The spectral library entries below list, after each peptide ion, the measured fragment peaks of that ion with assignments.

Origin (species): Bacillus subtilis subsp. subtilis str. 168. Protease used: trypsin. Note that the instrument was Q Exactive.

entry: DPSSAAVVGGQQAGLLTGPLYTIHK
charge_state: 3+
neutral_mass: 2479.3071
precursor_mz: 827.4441
mz: [101.071, 110.071, 120.081, 129.102, 130.087, 136.076, 147.113, 157.075, 157.098, 161.071, 167.081, 171.113, 183.150, 185.071, 185.092, 187.145, 199.051, 199.993, 200.104, 211.144, 213.088, 215.045, 216.098, 240.134, 243.108, 243.134, 249.160, 258.145, 275.172, 279.134, 282.109, 284.172, 318.144, 328.130, 329.219, 351.127, 369.139, 388.253, 440.178, 442.205, 458.187, 489.304, 498.306, 510.264, 529.224, 612.317, 628.294, 727.356, 728.371, 803.409, 871.508, 879.457, 928.527, 980.510, 1029.570, 1062.087, 1062.567, 1093.578, 1142.656, 1225.569, 1309.690, 1312.755, 1383.800, 2264.449]
intensity: [0.21, 0.14, 0.14, 0.58, 0.27, 0.70, 0.64, 0.13, 0.17, 0.25, 0.12, 0.17, 0.20, 0.32, 0.44, 0.12, 0.34, 0.11, 0.12, 0.27, 0.41, 0.18, 0.14, 0.35, 0.25, 0.15, 0.32, 0.47, 0.23, 0.58, 0.18, 0.56, 0.19, 0.11, 0.44, 0.16, 0.22, 0.22, 0.29, 0.12, 0.25, 0.22, 0.18, 0.11, 0.74, 0.11, 0.77, 0.17, 0.24, 0.16, 0.16, 0.35, 0.90, 0.45, 1.00, 0.15, 0.17, 0.34, 0.52, 0.21, 0.21, 0.29, 0.28, 0.13]
ion: ["immonium Q", "immonium H", null, "y1-H2O", "y1-NH3", "immonium Y", "y1", null, "internal VG", null, null, "internal AV", "internal PL-CO", null, "a2", null, null, null, "internal QA", "internal PL", "b2", null, null, null, "internal GGQ", null, null, null, null, null, "b3-H2O", "y2", null, null, null, null, "b4-H2O", null, "b5-H2O", null, "b5", null, "y4", null, "b6", null, "b7", "b8", null, null, "y7", null, "y8", null, "y9", null, null, null, "y10", "b14", null, "y12", "y13", null]
Conf.: 0.99